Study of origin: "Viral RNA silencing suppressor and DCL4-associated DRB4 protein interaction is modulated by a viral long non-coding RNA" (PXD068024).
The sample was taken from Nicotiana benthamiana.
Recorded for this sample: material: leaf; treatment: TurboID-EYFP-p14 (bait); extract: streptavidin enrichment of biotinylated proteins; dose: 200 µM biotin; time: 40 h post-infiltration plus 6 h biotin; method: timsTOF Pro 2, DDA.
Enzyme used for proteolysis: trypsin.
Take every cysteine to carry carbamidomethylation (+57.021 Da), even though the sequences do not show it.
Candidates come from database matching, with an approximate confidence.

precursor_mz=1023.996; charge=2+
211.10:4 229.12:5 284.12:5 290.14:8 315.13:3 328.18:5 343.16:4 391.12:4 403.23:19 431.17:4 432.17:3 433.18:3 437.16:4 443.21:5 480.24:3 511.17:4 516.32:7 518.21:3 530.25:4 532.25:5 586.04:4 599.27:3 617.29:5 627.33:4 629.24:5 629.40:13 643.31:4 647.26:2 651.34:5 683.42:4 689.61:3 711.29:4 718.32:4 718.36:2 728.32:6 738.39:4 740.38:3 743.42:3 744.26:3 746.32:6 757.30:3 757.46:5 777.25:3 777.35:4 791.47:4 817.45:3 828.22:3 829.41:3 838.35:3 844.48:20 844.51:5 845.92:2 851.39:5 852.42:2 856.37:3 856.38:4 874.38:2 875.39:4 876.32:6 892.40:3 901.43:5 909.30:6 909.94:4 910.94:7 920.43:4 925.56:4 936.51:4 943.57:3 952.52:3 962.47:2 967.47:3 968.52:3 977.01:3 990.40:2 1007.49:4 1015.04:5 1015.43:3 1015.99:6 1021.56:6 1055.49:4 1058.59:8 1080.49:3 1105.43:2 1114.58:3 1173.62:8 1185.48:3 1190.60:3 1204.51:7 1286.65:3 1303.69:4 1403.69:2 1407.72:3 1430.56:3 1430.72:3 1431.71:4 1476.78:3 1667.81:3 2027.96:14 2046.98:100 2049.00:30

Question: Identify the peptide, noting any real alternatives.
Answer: VEVDSSEQDDVSQLLLDR
Assignment confidence: almost certain, 99%

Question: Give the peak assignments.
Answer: 211.10 -> b2-H2O | 229.12 -> b2 | 290.14 -> y2 | 328.18 -> b3 | 403.23 -> y3 | 431.17 -> internal EVDS | 432.17 -> internal SSEQ | 443.21 -> b4 | 516.32 -> y4 | 530.25 -> b5 | 599.27 -> b6-H2O | 617.29 -> b6 | 629.40 -> y5 | 651.34 -> y11++ | 718.32 -> a7 | 728.32 -> b7-H2O | 746.32 -> b7 | 757.46 -> y6 | 844.48 -> y7 | 851.39 -> y15-H2O++ | 856.37 -> b8-H2O | 874.38 -> b8 | 901.43 -> y16-NH3++ | 909.94 -> y16++ | 925.56 -> y8-H2O | 943.57 -> y8 | 1058.59 -> y9 | 1173.62 -> y10 | 1185.48 -> b11-H2O | 1430.72 -> y12 | 1431.71 -> y12 isotope | 2046.98 -> p